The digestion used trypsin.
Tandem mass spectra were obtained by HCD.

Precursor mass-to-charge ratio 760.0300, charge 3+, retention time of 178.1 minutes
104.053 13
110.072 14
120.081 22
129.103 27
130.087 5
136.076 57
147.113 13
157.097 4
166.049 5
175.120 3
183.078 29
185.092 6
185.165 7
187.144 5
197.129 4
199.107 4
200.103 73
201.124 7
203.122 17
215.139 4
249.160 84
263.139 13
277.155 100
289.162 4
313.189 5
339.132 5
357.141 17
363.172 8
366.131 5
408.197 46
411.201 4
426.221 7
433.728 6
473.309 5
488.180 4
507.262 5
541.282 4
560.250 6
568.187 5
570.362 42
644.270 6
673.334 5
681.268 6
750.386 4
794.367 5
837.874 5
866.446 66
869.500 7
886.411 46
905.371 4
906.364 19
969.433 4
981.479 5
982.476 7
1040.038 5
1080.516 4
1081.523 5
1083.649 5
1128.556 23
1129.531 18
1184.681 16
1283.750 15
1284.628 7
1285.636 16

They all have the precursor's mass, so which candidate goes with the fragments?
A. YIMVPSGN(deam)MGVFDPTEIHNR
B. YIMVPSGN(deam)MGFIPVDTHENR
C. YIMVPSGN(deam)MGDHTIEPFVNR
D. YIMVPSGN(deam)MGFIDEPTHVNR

Result: A, YIMVPSGN(deam)MGVFDPTEIHNR. Totals of matched b and y ions: 14 for A, 9 for B, 9 for C and 9 for D.

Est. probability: 99%
Marked peaks: 175.120 [y1] | 289.162 [y2] | 426.221 [y3] | 866.446 [y7] | 433.728 [y7++] | 981.479 [y8] | 1128.556 [y9] | 1284.628 [y11] | 794.367 [y14++] | 837.874 [y15++] | 886.411 [y16++] | 277.155 [b2] | 408.197 [b3] | 507.262 [b4] | 673.334 [b6-H2O] | 249.160 [a2] | 129.103 [int GV-CO] | 157.097 [int GV] | 185.092 [int PS] | 197.129 [int VP] | 199.107 [int PT] | 357.141 [int PSGN(deam)] | 488.180 [int PSGN(deam)M] | 104.053 [imm. M] | 110.072 [imm. H] | 120.081 [imm. F] | 136.076 [imm. Y]